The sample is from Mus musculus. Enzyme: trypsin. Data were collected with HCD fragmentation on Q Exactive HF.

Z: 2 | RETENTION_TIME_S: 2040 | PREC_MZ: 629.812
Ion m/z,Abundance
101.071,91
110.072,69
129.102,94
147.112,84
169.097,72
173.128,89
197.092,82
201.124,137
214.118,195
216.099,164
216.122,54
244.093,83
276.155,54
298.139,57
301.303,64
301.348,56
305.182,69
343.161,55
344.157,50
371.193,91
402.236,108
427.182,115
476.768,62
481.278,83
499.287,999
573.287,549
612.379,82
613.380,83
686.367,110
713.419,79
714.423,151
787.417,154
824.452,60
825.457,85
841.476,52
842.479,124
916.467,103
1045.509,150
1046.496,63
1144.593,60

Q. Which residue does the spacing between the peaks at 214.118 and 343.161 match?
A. The gap is 129.043, which matches glutamate (E), residue mass 129.043.

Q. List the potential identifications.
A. VNEETLPAEEK
Reliability: 99%

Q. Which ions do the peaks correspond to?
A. y1-H2O = 129.102 | y1 = 147.112 | b2-NH3 = 197.092 | b2 = 214.118 | y2 = 276.155 | PAE internal = 298.139 | b3 = 343.161 | PAEE internal = 427.182 | y5 = 573.287 | y6 = 686.367 | y7 = 787.417 | y8 = 916.467 | y9 = 1045.509